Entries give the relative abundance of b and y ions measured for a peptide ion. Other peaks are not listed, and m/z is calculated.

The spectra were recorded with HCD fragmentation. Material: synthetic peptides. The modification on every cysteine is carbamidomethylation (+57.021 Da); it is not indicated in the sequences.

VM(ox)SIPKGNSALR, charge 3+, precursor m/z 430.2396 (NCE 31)
175.119(65) = y1;247.111(91) = b2;288.203(29) = y2;334.143(29) = b3;359.240(32) = y3;
373.219(123) = y7 2+;421.746(999) = y8 2+;446.272(60) = y4;478.288(54) = y9 2+;521.804(93) = y10 2+;
544.280(15) = b5;560.315(42) = y5;595.322(185) = y11 2+;617.337(410) = y6;729.396(6) = b7;
745.432(105) = y7;842.484(491) = y8;955.568(5) = y9

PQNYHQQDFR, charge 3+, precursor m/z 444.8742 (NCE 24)
175.119(68) = y1;226.119(203) = b2;320.646(134) = b5 2+;322.187(999) = y2;340.162(60) = b3;
347.169(49) = y5 2+;384.675(175) = b6 2+;415.699(143) = y6 2+;437.214(132) = y3;448.704(52) = b7 2+;
497.230(86) = y7 2+;503.225(101) = b4;506.218(576) = b8 2+;554.252(447) = y8 2+;565.273(280) = y4;
618.281(308) = y9 2+;640.284(130) = b5;693.331(295) = y5;830.390(78) = y6;993.454(14) = y7

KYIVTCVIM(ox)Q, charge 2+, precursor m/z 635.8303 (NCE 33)
147.076(667) = y1;292.166(61) = b2;294.112(999) = y2;383.202(26) = b6 2+;405.250(136) = b3;
407.196(172) = y3;432.736(38) = b7 2+;504.318(194) = b4;506.264(22) = y4;562.796(15) = b9 2+;
605.366(78) = b5;666.295(23) = y5;765.396(169) = b6;767.343(26) = y6;864.465(351) = b7;
977.549(221) = b8;1124.584(43) = b9

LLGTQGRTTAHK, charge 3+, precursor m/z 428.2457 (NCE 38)
147.113(925) = y1;227.175(256) = b2;284.172(584) = y2;500.270(268) = y9 2+;528.781(999) = y10 2+;
585.323(448) = y11 2+;770.427(190) = y7

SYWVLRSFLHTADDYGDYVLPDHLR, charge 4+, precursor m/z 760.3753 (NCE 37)
175.119(383) = y1;319.174(195) = y5 2+;375.716(105) = y6 2+;425.262(430) = y3;536.250(89) = b4;
540.289(111) = y4;637.342(999) = y5;645.343(145) = b10 2+;750.426(427) = y6;846.412(252) = b14 2+;
1013.968(527) = b17 2+;1039.536(112) = b8;1152.620(199) = b9;1289.679(104) = b10

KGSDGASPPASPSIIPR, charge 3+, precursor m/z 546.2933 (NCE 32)
175.119(74) = y1;186.124(18) = b2;272.172(130) = y2;302.140(17) = b7 2+;341.716(778) = y6 2+;
350.667(204) = b8 2+;385.256(165) = y3;388.183(35) = b4;399.193(142) = b9 2+;434.712(22) = b10 2+;
469.277(31) = y9 2+;478.228(74) = b11 2+;498.340(232) = y4;516.241(87) = b6;517.803(250) = y10 2+;
585.372(611) = y5;603.273(785) = b7;682.425(999) = y6;700.326(103) = b8;769.457(294) = y7;
840.494(195) = y8;868.416(309) = b10;937.547(200) = y9;955.448(267) = b11